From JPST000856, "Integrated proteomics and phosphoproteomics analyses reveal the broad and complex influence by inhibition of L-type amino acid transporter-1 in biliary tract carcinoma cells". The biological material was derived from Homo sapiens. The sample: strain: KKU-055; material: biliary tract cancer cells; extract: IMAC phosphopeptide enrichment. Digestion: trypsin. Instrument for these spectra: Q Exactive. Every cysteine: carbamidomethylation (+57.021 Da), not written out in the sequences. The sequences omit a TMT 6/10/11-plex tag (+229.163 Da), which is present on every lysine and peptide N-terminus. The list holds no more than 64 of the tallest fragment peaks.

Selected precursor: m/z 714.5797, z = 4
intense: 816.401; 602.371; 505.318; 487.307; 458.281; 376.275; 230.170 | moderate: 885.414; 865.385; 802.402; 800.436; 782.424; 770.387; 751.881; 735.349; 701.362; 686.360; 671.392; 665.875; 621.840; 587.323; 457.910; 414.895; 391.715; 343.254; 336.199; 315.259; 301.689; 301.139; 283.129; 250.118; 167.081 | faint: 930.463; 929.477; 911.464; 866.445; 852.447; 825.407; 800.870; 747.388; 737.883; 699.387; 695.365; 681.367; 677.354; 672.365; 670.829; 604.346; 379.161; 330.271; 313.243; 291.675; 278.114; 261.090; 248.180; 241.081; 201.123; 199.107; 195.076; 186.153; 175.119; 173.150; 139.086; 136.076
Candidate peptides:
#1 IDENS[Phospho]DKEMEVEES[Phospho]PEK 0.99
Monoisotopic mass: 2854.2841 Da; Share of listed intensity explained: 67%; Bonds covered: 11 of 16; Measured neutral mass: 2854.290 Da
What each peak is: 230.170: tag ion | 261.090: int(EM) | 301.689: y_3 2+ | 315.259: a_1 | 336.199: y_4-H3PO4 2+ | 343.254: b_1 | 376.275: y_1 | 458.281: b_2 | 487.307: y_2-H2O | 505.318: y_2 | 587.323: b_3 | 602.371: y_3 | 621.840: b_7-H3PO4 2+ | 670.829: b_7 2+ | 671.392: y_4-H3PO4 | 686.360: b_8-H3PO4 2+ | 701.362: b_4 | 735.349: b_8 2+ | 747.388: int(KEME) | 751.881: b_9-H3PO4 2+ | 770.387: b_5-H3PO4 | 800.436: y_5-H3PO4 | 800.870: b_9 2+ | 816.401: b_10-H3PO4 2+ | 865.385: b_10 2+ | 885.414: b_6-H3PO4 | 929.477: y_6-H3PO4 | 930.463: b_12-H3PO4 2+